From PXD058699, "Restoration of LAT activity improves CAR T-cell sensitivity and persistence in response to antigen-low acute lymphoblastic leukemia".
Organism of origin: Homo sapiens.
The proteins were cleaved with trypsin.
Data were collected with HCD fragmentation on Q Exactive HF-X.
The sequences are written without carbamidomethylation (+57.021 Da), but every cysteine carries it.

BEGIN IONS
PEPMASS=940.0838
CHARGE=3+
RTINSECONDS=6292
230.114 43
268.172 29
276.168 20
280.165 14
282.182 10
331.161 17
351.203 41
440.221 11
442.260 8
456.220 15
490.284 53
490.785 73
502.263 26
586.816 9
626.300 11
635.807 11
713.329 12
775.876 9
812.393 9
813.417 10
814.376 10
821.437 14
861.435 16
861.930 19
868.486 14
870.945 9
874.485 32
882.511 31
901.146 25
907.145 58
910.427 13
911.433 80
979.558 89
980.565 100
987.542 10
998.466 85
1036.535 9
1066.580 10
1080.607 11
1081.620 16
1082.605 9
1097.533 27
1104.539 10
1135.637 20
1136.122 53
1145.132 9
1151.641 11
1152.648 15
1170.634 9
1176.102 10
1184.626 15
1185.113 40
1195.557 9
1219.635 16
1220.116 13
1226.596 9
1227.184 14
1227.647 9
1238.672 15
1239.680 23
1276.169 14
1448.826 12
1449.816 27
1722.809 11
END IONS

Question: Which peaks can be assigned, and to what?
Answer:
m/z 268.17: y2 +SR(+6.02)
m/z 440.22: y4 +GD
m/z 626.30: y5 +W
m/z 713.33: y6 +S
m/z 814.38: y7 +T
m/z 911.43: y8 +P
m/z 456.22: y8(2+)
m/z 998.47: y9 +S
m/z 1097.53: y10 +V
m/z 230.11: b2 +TQ
m/z 331.16: b3 +T
m/z 1066.58: b9
m/z 1195.56: y21-H3PO4(2+)
m/z 1722.81: b15-H3PO4

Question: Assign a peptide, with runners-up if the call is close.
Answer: {"TQTPQLHFLDT(+79.97)DDEVSPTSWGDSR(+6.02)": 0.98}

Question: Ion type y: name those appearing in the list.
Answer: y2, y4, y5, y6, y7, y8, y9 and y10.

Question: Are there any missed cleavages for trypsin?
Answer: No.

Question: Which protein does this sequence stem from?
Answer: Telomerase-binding protein EST1A (SMG6, Q86US8), residues 469 to 492.

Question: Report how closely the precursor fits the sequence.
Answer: The computed m/z is 940.0815; the error is therefore +2.5 ppm.